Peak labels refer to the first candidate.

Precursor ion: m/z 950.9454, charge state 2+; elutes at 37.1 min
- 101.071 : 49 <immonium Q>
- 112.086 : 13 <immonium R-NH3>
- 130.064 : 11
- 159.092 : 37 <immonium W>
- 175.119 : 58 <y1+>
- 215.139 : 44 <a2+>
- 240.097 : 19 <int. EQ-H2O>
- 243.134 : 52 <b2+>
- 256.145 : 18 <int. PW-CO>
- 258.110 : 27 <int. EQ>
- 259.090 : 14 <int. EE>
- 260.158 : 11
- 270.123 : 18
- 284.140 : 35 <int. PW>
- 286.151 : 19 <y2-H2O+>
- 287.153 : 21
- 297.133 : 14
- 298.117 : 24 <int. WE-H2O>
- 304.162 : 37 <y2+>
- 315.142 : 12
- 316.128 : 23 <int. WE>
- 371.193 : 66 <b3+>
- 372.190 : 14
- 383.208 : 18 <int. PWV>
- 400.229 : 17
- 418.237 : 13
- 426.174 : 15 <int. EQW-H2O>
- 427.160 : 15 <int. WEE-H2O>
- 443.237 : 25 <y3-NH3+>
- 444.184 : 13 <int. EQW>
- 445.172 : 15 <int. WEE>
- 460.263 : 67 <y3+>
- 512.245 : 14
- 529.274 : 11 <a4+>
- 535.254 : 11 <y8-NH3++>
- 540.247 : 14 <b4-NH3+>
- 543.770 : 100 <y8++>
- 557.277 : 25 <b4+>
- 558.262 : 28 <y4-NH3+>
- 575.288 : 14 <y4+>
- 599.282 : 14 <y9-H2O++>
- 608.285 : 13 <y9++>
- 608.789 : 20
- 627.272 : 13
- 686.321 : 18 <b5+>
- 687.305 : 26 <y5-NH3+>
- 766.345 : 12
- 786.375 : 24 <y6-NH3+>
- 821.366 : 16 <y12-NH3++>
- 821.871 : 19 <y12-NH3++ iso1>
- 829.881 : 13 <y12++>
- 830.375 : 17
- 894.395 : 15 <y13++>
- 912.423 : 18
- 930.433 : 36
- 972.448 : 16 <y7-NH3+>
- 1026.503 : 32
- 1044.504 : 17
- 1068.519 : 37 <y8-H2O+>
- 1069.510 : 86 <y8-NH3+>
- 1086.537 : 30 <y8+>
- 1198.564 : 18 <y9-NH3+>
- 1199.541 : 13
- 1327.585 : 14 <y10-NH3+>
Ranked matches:
#1 LEQWEEPWVEDRER, 99%
Modified residues: none; Elemental formula: C84H121N23O28; Theoretical neutral mass: 1899.8751 Da; Error: +0.6 ppm; Explained intensity: 80%; Cleavages seen: 10 of 13; Neutral mass: 1899.876 Da

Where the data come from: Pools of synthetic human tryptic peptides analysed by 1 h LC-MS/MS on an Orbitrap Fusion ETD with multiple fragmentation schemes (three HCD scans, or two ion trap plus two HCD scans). Fragmentation was carried out by HCD. Material: synthetic peptides.